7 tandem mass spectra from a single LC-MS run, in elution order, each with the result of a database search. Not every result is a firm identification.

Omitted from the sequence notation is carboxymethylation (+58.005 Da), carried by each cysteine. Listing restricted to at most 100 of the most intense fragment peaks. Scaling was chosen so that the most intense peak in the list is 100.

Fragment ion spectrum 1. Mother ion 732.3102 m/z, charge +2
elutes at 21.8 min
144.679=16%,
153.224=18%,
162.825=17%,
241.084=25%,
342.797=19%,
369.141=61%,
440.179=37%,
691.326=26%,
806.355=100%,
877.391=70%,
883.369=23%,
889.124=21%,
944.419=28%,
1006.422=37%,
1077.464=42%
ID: EEQAEADGTADAEK (probable, 90%)
PTMs: none | Bond coverage: 5 of 13 | Order not fixed by the main ion series: E1-Q3, G8-K14
Assignments: y7 at 691.326, y8 at 806.355, y9 at 877.391, y10 at 1006.422, y11 at 1077.464, b2-18 at 241.084, b3-18 at 369.141, b4-18 at 440.179

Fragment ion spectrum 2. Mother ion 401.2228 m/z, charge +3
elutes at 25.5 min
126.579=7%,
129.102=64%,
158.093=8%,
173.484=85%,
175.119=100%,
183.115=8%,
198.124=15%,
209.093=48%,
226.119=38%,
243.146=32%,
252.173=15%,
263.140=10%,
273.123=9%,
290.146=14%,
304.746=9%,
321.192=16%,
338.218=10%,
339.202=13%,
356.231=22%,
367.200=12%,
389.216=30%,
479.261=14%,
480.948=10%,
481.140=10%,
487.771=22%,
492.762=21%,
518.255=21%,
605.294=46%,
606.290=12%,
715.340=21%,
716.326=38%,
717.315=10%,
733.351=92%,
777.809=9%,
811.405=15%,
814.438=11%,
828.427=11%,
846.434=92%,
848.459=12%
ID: INKLQSEVDR (secure, 99%)
PTMs: none | Bond coverage: 8 of 9 | Order not fixed by the main ion series: I1-N2
Assignments: y1 at 175.119, y2 at 290.146, y3 at 389.216, y4 at 518.255, y5 at 605.294, y6 at 733.351, y7 at 846.434, y8^2 at 487.771, b3 at 356.231, y1-17 at 158.093, y2-17 at 273.123, y6-18 at 715.340, y6-17 at 716.326, y7-18 at 828.427, y8-17^2 at 479.261, b3-18 at 338.218, b3-17 at 339.202, NK internal at 243.146

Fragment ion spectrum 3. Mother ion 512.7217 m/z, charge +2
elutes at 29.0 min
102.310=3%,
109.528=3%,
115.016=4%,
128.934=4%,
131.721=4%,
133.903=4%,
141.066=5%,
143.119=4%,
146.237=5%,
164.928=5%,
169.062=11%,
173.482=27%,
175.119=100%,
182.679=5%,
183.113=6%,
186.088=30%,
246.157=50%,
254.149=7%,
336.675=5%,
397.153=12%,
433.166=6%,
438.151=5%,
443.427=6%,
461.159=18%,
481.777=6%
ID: no reliable match

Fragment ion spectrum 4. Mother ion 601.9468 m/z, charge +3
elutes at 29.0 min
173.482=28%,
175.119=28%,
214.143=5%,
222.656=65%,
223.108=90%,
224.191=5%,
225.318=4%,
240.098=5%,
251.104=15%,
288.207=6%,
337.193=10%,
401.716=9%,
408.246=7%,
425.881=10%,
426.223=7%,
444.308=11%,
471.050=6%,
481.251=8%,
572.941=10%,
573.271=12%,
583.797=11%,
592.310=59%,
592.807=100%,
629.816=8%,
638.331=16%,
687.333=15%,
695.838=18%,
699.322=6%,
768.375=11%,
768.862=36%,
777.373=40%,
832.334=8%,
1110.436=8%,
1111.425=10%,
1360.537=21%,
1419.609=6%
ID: SYYDTSREENDIRR (secure, 98%)
PTMs: none | Bond coverage: 8 of 13 | Order not fixed by the main ion series: T5-E8, N10-D11, I12-R13
Assignments: y1 at 175.119, y3 at 444.308, y3^2 at 222.656, y5^2 at 337.193, y6^2 at 401.716, y10^2 at 638.331, y11^2 at 695.838, y12^2 at 777.373, y13^3 at 572.941, b2 at 251.104, b11 at 1360.537, y3-17^2 at 214.143, y10-17^2 at 629.816, y11-17^2 at 687.333, y12-18^2 at 768.375, y12-17^2 at 768.862, a2 at 223.108, y13^3 isotope at 573.271

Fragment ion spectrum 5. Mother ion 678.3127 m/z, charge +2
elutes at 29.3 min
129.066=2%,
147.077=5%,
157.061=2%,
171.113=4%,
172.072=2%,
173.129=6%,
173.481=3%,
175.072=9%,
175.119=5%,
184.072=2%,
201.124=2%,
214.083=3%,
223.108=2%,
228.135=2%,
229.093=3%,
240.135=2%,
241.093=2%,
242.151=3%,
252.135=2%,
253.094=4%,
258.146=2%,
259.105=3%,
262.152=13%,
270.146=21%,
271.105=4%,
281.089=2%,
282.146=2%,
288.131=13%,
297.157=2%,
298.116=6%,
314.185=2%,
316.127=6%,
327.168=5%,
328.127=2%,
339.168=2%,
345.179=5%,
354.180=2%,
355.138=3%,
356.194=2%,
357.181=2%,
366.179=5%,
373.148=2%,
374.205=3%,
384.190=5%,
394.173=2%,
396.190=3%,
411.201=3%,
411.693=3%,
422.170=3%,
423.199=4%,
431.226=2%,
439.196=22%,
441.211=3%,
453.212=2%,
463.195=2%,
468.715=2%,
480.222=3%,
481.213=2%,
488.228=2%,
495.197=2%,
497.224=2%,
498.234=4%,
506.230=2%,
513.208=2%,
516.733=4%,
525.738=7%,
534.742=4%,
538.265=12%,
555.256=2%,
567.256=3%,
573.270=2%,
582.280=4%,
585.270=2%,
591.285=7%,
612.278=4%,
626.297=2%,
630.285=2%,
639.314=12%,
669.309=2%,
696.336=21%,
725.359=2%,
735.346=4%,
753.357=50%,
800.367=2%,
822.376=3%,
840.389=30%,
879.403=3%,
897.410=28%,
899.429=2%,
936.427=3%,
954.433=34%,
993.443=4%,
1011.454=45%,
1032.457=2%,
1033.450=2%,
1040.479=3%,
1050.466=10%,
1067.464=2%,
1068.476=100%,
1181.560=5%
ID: unknown

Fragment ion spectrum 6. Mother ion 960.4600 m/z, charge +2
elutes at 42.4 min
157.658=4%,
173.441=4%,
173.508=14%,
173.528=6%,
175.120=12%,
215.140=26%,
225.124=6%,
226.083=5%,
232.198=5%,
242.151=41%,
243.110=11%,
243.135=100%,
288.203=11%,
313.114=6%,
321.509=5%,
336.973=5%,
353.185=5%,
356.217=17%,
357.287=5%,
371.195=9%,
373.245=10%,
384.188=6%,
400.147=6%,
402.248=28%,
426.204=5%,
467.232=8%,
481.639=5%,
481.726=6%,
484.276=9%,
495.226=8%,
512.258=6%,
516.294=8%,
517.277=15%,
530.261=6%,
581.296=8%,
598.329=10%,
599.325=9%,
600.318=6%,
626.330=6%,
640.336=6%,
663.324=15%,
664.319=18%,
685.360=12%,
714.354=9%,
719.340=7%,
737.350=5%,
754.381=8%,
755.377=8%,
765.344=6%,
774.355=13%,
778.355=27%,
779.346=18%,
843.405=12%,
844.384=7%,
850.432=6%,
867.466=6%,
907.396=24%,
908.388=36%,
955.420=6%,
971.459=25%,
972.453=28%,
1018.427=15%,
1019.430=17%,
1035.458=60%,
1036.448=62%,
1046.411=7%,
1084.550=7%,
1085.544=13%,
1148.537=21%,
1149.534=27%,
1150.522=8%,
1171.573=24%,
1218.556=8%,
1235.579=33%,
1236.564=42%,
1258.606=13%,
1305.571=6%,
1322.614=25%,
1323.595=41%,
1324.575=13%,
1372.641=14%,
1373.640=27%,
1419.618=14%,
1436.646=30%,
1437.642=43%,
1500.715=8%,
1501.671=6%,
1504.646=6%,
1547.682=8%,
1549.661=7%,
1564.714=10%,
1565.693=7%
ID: LEIQNSSIQEDM(+15.99)NNLR (secure, 99%)
PTMs: oxidation on M12 | Bond coverage: 14 of 15 | Order not fixed by the main ion series: L1-E2
Assignments: y1 at 175.120, y2 at 288.203, y3 at 402.248, y4 at 516.294, y5 at 663.324, y6 at 778.355, y7 at 907.396, y8 at 1035.458, y9 at 1148.537, y10 at 1235.579, y11 at 1322.614, y12 at 1436.646, y13 at 1564.714, b2 at 243.135, b3 at 356.217, b4 at 484.276, b5 at 598.329, b6 at 685.360, y5-64 at 599.325, y6-64 at 714.354, y7-64 at 843.405, y8-64 at 971.459, y8-17 at 1018.427, y9-64 at 1084.550, y10-64 at 1171.573, y10-17 at 1218.556, y11-64 at 1258.606, y11-17 at 1305.571, y12-17 at 1419.618, y13-64 at 1500.715, y13-17 at 1547.682, y13-17^2 at 774.355, b2-18 at 225.124, b5-17 at 581.296, b7-18 at 754.381, b8-18 at 867.466, b13-17 at 1501.671, a2 at 215.140, IQ internal at 242.151, QN internal at 243.110, EIQ-18 internal at 353.185, EIQ internal at 371.195, y8-17 isotope at 1019.430, y9 isotope at 1149.534, y12 isotope at 1437.642

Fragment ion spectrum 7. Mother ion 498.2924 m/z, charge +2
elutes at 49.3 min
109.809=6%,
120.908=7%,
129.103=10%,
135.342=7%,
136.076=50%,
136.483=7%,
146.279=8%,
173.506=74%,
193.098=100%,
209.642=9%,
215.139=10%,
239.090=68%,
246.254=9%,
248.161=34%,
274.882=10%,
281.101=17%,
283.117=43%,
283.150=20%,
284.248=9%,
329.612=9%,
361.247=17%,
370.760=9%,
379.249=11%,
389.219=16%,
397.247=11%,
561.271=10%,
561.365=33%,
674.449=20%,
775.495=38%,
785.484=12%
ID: GYTLSLLTK (probable, 90%)
PTMs: none | Bond coverage: 5 of 8 | Order not fixed by the main ion series: G1-Y2, S5-L6, T8-K9
Assignments: y2 at 248.161, y3 at 361.247, y5 at 561.365, y6 at 674.449, y7 at 775.495, y1-18 at 129.103, y7-18^2 at 379.249, a2 at 193.098, TL internal at 215.139, Imm-Y at 136.076

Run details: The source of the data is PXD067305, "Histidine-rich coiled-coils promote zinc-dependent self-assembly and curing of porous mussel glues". Organism: Mytilus edulis. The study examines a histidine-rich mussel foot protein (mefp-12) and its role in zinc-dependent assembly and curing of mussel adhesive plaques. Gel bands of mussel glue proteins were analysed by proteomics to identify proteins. Gel bands reduced with DTT, alkylated with iodoacetic acid, trypsin digested; nano-LC on Acclaim PepMap C18, 3 h 2-35% acetonitrile gradient; Orbitrap Fusion, MS1 120,000 resolution, HCD MS2 at top speed. The protease used was trypsin. Instrument = Orbitrap Fusion.